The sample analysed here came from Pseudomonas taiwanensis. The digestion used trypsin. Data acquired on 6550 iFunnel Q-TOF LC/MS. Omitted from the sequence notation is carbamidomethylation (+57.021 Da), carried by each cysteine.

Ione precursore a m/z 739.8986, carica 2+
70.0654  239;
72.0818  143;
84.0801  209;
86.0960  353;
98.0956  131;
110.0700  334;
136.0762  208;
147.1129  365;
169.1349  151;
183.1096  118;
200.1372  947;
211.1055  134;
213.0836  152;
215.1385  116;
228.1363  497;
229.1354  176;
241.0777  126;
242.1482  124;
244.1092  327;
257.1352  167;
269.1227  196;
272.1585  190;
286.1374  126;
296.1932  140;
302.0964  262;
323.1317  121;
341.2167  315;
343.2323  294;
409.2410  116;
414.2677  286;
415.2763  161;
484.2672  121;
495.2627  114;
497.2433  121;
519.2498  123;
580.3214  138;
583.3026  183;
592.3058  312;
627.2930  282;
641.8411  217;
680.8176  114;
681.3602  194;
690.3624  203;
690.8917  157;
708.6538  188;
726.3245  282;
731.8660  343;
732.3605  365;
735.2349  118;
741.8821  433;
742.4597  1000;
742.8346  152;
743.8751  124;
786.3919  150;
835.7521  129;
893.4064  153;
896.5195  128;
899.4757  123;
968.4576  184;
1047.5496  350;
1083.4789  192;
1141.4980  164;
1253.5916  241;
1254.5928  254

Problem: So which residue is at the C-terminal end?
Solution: K, that is, lysine.

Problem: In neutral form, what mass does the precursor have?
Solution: Computed: 1477.783 Da. Method: (m/z − 1.00728) × 2.

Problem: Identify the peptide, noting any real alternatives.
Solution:
1. VPVHFINEEAPVK (99%)

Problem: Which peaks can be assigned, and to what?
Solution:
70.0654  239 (immonium P);
72.0818  143 (immonium V);
84.0801  209 (immonium K-NH3);
86.0960  353 (immonium L/I);
98.0956  131 (?);
110.0700  334 (immonium H);
136.0762  208 (?);
147.1129  365 (y1);
169.1349  151 (a2);
183.1096  118 (?);
200.1372  947 (?);
211.1055  134 (?);
213.0836  152 (?);
215.1385  116 (?);
228.1363  497 (?);
229.1354  176 (?);
241.0777  126 (?);
242.1482  124 (?);
244.1092  327 (?);
257.1352  167 (?);
269.1227  196 (?);
272.1585  190 (?);
286.1374  126 (?);
296.1932  140 (b3);
302.0964  262 (?);
323.1317  121 (?);
341.2167  315 (?);
343.2323  294 (y3);
409.2410  116 (?);
414.2677  286 (y4);
415.2763  161 (?);
484.2672  121 (?);
495.2627  114 (?);
497.2433  121 (?);
519.2498  123 (?);
580.3214  138 (b5);
583.3026  183 (y10-H2O²⁺);
592.3058  312 (y10²⁺);
627.2930  282 (?);
641.8411  217 (y11²⁺);
680.8176  114 (?);
681.3602  194 (y12-H2O²⁺);
690.3624  203 (y12²⁺);
690.8917  157 (?);
708.6538  188 (?);
726.3245  282 (?);
731.8660  343 (?);
732.3605  365 (?);
735.2349  118 (?);
741.8821  433 (?);
742.4597  1000 (?);
742.8346  152 (?);
743.8751  124 (?);
786.3919  150 (y7);
835.7521  129 (?);
893.4064  153 (?);
896.5195  128 (?);
899.4757  123 (y8);
968.4576  184 (?);
1047.5496  350 (?);
1083.4789  192 (?);
1141.4980  164 (?);
1253.5916  241 (?);
1254.5928  254 (?)

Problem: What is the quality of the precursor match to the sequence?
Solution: Calc. m/z 739.9037, error -6.9 ppm.